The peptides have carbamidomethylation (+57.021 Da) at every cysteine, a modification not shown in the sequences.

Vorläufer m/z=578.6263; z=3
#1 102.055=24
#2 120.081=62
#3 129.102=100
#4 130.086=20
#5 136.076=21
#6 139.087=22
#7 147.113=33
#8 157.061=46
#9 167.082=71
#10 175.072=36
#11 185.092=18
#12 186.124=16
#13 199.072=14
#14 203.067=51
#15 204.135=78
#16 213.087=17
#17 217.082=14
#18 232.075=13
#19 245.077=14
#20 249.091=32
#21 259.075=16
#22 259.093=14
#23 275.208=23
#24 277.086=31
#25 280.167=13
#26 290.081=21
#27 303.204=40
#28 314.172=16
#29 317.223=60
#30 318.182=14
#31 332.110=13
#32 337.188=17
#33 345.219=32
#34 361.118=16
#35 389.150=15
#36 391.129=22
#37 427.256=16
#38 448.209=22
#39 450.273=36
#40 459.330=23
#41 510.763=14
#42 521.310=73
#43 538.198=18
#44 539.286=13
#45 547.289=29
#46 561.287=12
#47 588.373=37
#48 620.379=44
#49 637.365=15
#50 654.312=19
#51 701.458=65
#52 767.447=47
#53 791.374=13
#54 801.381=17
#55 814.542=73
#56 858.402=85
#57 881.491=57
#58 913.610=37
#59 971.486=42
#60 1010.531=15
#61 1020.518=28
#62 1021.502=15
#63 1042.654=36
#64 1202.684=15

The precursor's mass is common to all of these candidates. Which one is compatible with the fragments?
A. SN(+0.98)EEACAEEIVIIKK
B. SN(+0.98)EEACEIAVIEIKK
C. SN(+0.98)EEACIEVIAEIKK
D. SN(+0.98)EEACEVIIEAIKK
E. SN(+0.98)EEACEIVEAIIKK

It is D, SN(+0.98)EEACEVIIEAIKK. The matched b and y ions number 7 for A, 8 for B, 9 for C, 12 for D and 9 for E.

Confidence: secure
Identified fragments:
imm(E): 102.06
y1-H2O: 129.10
y1-NH3: 130.09
y1: 147.11
a2: 175.07
b2: 203.07
y2: 275.21
internal IEA: 314.17
b3: 332.11
internal EAC: 361.12
internal CEV: 389.15
internal IIEA: 427.26
y4: 459.33
y5: 588.37
y11(2+): 637.37
y6: 701.46
y7: 814.54
y8: 913.61
y9: 1042.65
y10: 1202.68